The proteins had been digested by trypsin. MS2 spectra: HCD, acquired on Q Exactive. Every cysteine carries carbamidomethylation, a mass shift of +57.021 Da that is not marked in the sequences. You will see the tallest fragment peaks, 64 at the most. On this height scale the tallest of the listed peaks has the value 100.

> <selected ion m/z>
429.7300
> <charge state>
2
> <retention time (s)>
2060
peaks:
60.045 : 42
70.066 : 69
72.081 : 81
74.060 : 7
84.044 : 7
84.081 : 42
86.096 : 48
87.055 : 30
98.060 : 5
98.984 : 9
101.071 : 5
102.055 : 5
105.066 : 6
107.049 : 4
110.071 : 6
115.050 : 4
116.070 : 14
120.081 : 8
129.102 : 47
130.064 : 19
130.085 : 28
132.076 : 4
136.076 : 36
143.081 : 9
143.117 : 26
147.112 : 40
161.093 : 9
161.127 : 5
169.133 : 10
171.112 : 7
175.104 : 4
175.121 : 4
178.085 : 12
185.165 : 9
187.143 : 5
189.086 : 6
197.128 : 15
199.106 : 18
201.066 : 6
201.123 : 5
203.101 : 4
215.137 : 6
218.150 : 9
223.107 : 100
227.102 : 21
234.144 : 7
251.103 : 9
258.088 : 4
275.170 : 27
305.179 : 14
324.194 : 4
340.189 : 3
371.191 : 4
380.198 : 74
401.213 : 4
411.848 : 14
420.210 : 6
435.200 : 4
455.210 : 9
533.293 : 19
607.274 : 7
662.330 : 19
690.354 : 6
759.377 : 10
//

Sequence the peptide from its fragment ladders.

The neutral mass calculated from the precursor m/z 429.7300 and charge 2+ is 857.445 Da.

y ladder, starting at 19.018 for water plus a proton, read from the C-terminus:
y1 147.112: +128.094 = K
y2 234.144: +87.032 = S
y3 305.179: +71.035 = A
y4 420.210: +115.031 = D
y5 533.293: +113.083 = L/I
y6 662.330: +129.037 = E
y7 759.377: +97.047 = P
MH+ exceeds the last y ion by 99.08, corresponding to V

The peptide matched here is VPELDASK; its mass is calculated as 857.449 Da. The steps do not tell L from I, so the letters chosen there are not shown by the ladders.

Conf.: confident
Peak assignments: 60.045 (imm S); 70.066 (imm P); 72.081 (imm V); 84.044 (imm E-18); 84.081 (imm K-17); 86.096 (imm L/I); 102.055 (imm E); 129.102 (y1-18); 130.085 (y1-17); 147.112 (y1); 169.133 (a2); 197.128 (b2); 199.106 (int(PE-28)); 227.102 (int(PE)); 234.144 (y2); 305.179 (y3); 371.191 (y7-18^2); 380.198 (y7^2); 420.210 (y4); 455.210 (int(PELD)); 533.293 (y5); 662.330 (y6); 759.377 (y7)